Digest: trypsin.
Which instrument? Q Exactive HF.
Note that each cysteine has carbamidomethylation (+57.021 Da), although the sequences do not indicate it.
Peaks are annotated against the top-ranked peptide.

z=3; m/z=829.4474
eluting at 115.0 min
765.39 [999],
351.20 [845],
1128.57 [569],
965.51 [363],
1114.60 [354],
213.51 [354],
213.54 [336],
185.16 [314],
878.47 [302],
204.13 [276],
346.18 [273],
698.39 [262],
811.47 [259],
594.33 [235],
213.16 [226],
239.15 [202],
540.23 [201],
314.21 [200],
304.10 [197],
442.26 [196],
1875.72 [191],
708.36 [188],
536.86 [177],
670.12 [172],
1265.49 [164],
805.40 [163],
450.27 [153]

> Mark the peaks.
185.16 a2, 204.13 y2, 213.16 b2, 314.21 b3, 346.18 y7-NH3^2, 351.20 y3, 442.26 b5, 450.27 y4, 594.33 y6, 698.39 b8, 708.36 y7, 765.39 y8, 811.47 b9, 878.47 y9, 965.51 y10, 1114.60 b12-H2O, 1128.57 y11

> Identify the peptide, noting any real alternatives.
LVTGAAGQIAYSLLYSIGNGSVFGK (confidence 99%)

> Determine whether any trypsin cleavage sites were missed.
No site was missed.

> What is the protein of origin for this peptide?
Malate dehydrogenase, cytoplasmic (MDH1, P40925), residues 8 to 32.

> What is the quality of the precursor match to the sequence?
Using the theoretical m/z of 829.4478, one obtains an error of -0.5 ppm.